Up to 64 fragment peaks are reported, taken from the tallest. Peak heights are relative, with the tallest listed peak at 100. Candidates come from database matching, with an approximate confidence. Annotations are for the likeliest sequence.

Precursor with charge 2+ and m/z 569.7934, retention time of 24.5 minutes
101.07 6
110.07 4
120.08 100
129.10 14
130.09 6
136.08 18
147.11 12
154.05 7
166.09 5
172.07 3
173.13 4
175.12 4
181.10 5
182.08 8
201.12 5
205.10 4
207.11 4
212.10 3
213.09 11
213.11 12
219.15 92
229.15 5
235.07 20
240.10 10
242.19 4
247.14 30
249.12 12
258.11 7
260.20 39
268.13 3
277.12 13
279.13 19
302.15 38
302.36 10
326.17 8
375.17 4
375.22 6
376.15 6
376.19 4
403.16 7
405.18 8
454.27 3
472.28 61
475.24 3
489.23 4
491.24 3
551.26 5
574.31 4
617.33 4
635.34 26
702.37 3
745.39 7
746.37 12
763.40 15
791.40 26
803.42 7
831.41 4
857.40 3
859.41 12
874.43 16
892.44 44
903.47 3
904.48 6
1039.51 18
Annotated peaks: y1 (147.11), y2 (260.20), y3 (375.22), y4 (472.28), y5 (635.34), y6 (763.40), y7 (892.44), y8 (1039.51), b2 (247.14), b3 (376.19), y1-H2O (129.10), y1-NH3 (130.09), y2-H2O (242.19), y4-H2O (454.27), y5-H2O (617.33), y6-H2O (745.39), y6-NH3 (746.37), y7-H2O (874.43), a2 (219.15), int. PD (213.09), int. EQ-H2O (240.10), int. FE-CO (249.12), int. EQ (258.11), int. FE (277.12), int. PDL (326.17), int. YPD (376.15), int. FEQ (405.18), int. YPDL (489.23), immonium Q (101.07), immonium F (120.08), immonium Y (136.08)
Call: VFEQYPDLK
Estimated confidence: 99%
Elemental formula: C54H79N11O16 | Precursor mass error: +1.4 ppm | Share of listed intensity explained: 71% | Bonds covered: 8 of 8 | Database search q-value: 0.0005 | Termini: one end was not made by the enzyme

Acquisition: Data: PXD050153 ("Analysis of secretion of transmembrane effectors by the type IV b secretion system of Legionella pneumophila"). The sample was sourced from Legionella pneumophila. Protein digestion was performed with trypsin. Setup: Q Exactive, HCD.